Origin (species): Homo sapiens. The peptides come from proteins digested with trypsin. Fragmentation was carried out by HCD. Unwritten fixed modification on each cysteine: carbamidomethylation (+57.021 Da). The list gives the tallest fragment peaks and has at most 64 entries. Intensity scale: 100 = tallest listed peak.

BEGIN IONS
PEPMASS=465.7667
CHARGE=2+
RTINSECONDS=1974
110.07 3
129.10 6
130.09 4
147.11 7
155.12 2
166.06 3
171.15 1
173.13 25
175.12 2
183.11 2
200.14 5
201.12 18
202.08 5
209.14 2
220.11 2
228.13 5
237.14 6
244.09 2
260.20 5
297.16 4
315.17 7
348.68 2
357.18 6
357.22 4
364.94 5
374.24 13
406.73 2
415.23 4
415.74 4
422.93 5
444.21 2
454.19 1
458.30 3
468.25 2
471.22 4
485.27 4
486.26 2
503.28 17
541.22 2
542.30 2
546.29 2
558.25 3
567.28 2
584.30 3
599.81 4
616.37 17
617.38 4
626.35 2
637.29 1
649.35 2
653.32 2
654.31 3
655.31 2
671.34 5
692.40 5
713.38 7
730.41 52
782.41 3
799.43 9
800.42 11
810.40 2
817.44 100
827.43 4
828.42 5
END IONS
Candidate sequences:
1) ISNLENLK | 99%
Mass error: +0.7 ppm | Intensity explained: 78% | Protein match: Leucine-rich repeat-containing protein 49 (LRRC49, Q8IUZ0) | Order not shown by the fragments: none
Assignments:
817.44 y7
730.41 y6
173.13 a2
201.12 b2
503.28 y4
616.37 y5
374.24 y3
800.42 y7-NH3
799.43 y7-H2O
147.11 y1
315.17 b3
713.38 y6-NH3
129.10 y1-H2O
357.18 int. NLE
260.20 y2
671.34 b6
202.08 int. SN
228.13 int. NL
200.14 int. NL-CO
485.27 y4-H2O
130.09 y1-NH3
471.22 int. NLEN
297.16 b3-H2O
357.22 y3-NH3
654.31 b6-NH3
244.09 int. EN
444.21 int. SNLE
183.11 b2-H2O
653.32 b6-H2O